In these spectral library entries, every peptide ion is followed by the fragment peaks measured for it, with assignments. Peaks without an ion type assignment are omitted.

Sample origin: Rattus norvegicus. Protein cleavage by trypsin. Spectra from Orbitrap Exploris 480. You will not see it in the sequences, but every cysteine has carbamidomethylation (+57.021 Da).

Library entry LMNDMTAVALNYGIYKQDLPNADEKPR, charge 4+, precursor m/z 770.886
136.076 (30) <immonium Y>
175.119 (27) <y1+>
217.137 (52) <a2+>
245.132 (19) <b2+>
529.310 (23) <y4+>
829.416 (12) <y7+>
926.468 (100) <y8+>
1282.638 (15) <y11+>
1573.791 (19) <y13+>
1743.895 (21) <y15+>
1906.960 (14) <y16+>
2021.008 (17) <y17+>
2134.079 (19) <y18+>
2205.137 (29) <y19+>
2304.191 (14) <y20+>
ID confidence: near certain

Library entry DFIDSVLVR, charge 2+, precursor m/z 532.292
120.081 (36) <immonium F>
175.119 (22) <y1+>
185.165 (5) <internal VL-CO>
187.108 (2) <internal SV>
201.123 (3) <internal ID-CO>
213.160 (3) <internal VL>
229.118 (4) <internal ID>
233.165 (5) <internal FI-CO>
235.108 (100) <a2+>
261.157 (3) <internal FI>
263.103 (31) <b2+>
274.187 (3) <y2+>
302.135 (4) <internal DSV>
316.149 (2) <internal IDS>
376.185 (1) <b3+>
387.271 (9) <y3+>
415.218 (4) <internal IDSV>
486.341 (7) <y4+>
573.372 (43) <y5+>
688.399 (79) <y6+>
801.483 (51) <y7+>
ID confidence: near certain

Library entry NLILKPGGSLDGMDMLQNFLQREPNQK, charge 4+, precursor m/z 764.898
120.081 (19) <immonium F>
129.102 (100) <y1-H2O+>
147.113 (22) <y1+>
200.139 (56) <a2+>
228.134 (26) <b2+>
283.177 (8) <internal KPG>
341.218 (11) <b3+>
486.267 (5) <y4+>
527.245 (7) <internal PGGSLD>
701.362 (6) <y11++>
771.410 (6) <y6+>
823.429 (11) <y13++>
974.972 (7) <y16++>
1273.669 (5) <y10+>
1760.877 (7) <y14+>
2063.978 (7) <y17+>
2475.173 (25) <y22+>
2603.252 (13) <y23+>
ID confidence: near certain

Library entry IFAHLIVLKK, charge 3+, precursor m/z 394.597
120.081 (100) <immonium F>
129.102 (53) <y1-H2O+>
147.113 (34) <y1+>
181.108 (4) <internal AH-CO>
191.118 (5) <internal FA-CO>
209.103 (12) <internal AH>
213.160 (2) <internal IV>
219.113 (2) <internal FA>
223.156 (4) <internal HL-CO>
227.176 (2) <internal LI>
233.165 (15) <a2+>
242.186 (5) <internal LK>
251.150 (7) <internal HL>
261.160 (2) <b2+>
275.208 (8) <y2+>
322.188 (5) <internal AHL>
326.244 (4) <internal LIV>
356.172 (12) <internal FAH>
364.234 (3) <internal HLI>
388.292 (4) <y3+>
435.272 (2) <internal AHLI>
441.262 (3) <a4+>
463.306 (3) <internal HLIV>
469.256 (8) <b4+>
487.361 (6) <y4+>
554.344 (2) <a5+>
582.340 (8) <b5+>
600.444 (7) <y5+>
713.528 (11) <y6+>
850.587 (19) <y7+>
921.625 (8) <y8+>
1068.692 (8) <y9+>
ID confidence: near certain

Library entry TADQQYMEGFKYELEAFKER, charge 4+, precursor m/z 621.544
120.081 (70) <immonium F>
136.076 (77) <immonium Y>
145.097 (100) <a2+>
173.092 (43) <b2+>
175.119 (24) <y1+>
187.071 (9) <internal AD>
219.113 (7) <internal AF>
244.093 (22) <internal DQ>
288.119 (8) <b3+>
304.162 (7) <y2+>
372.151 (8) <internal DQQ>
432.257 (11) <y3+>
579.325 (18) <y4+>
650.362 (27) <y5+>
779.405 (21) <y6+>
892.488 (18) <y7+>
1021.532 (15) <y8+>
1184.594 (39) <y9+>
1312.682 (9) <y10+>
1516.780 (17) <y12+>
1645.822 (18) <y13+>
1776.862 (22) <y14+>
1939.926 (27) <y15+>
2067.975 (7) <y16+>
ID confidence: near certain

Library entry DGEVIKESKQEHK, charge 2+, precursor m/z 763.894
129.102 (47) <y1-H2O+>
147.113 (21) <y1+>
173.056 (12) <b2+>
242.187 (7) <internal IK>
258.144 (20) <internal KE>
267.109 (6) <internal EH>
284.173 (19) <y2+>
286.140 (7) <internal GEV>
302.098 (100) <b3+>
373.172 (9) <a4+>
401.166 (54) <b4+>
507.273 (10) <y8++>
514.250 (8) <b5+>
541.271 (6) <y4+>
554.808 (7) <y9-H2O++>
563.814 (17) <y9++>
613.347 (21) <y10++>
690.840 (25) <b12++>
697.373 (6) <y12-H2O++>
706.379 (19) <y12++>
754.887 (34) <precursor-H2O++>
771.390 (13) <b7+>
885.441 (47) <y7+>
1013.537 (66) <y8+>
1126.622 (31) <y9+>
1225.692 (7) <y10+>
1243.614 (12) <b11+>
ID confidence: near certain